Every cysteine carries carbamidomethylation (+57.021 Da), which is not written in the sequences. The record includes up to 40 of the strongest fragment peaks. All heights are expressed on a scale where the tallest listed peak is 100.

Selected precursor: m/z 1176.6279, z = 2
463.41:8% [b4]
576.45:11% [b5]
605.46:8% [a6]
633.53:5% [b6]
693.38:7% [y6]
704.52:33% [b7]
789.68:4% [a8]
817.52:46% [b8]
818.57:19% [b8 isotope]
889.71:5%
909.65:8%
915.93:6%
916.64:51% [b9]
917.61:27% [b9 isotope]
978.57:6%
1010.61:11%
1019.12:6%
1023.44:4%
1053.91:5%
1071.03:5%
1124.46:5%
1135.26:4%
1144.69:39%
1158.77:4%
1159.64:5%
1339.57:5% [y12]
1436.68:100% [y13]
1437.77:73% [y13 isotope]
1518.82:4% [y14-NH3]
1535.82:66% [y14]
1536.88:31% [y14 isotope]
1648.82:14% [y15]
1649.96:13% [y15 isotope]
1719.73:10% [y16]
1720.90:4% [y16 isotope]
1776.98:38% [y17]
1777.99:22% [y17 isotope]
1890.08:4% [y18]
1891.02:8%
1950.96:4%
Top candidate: VIHLIGAIVPTTEVTDNAEMTK
Chance of being right: 0.90
PTMs: none; Theoretical neutral mass: 2351.2406 Da; Matched intensity: 83%; Backbone bonds with an ion: 8 of 21; From protein: D-alanine--D-alanyl carrier protein ligase (dltA, A6QFE3); Location: 420-441; Order not fixed by the main ion series: V1-L4, T11-D16, N17-K22

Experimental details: In terms of species, the sample is from Staphylococcus aureus subsp. aureus str. Newman. Sample conditions: strain: Newman; material: cells; medium: chemically defined medium without methionine; treatment: methionine addition after methionine deprivation; dose: 10 mM methionine. The proteins were cleaved with trypsin. Fragment m/z values are accurate only to about 0.5.